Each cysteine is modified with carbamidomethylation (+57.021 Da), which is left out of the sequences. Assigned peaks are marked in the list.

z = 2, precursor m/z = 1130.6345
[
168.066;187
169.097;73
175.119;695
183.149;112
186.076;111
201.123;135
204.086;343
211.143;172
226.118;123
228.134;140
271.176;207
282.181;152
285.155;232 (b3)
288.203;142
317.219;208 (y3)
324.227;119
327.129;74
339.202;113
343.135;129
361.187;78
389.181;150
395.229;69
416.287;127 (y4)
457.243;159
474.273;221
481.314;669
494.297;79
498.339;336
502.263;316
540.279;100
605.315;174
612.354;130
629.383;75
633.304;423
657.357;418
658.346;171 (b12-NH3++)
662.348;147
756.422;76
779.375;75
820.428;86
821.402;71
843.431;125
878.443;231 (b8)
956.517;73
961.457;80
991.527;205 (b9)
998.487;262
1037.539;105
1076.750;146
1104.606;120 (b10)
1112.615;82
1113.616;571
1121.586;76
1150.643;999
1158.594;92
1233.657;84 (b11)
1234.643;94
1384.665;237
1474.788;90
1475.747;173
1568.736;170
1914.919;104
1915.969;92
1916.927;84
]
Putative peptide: NGILTNHQIIEVNGQNVVGLK
P(correct): 90%
Modifications: none | Molecular formula: C98H166N30O31 | Mass error: +9.3 ppm | Matched intensity: 12% | Cleavages seen: 7 of 20 | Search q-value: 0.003 | From protein: Putative syntenin (G4VM57) | Position in protein: 229-249 | Species: Schistosoma mansoni | Stretches of unproven order: N1-I3, L4-Q8, V12-V17, G19-K21

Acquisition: The sample material stems from Schistosoma mansoni. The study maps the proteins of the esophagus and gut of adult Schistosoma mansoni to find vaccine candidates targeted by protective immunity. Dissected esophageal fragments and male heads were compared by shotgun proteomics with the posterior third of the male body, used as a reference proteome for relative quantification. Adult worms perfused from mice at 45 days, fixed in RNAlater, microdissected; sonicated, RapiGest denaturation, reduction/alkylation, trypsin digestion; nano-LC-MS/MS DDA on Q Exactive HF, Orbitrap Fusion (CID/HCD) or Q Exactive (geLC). Conditions of this sample: material: male head; time: adult, 45 days after mouse infection; sex: male. Cleaved with trypsin.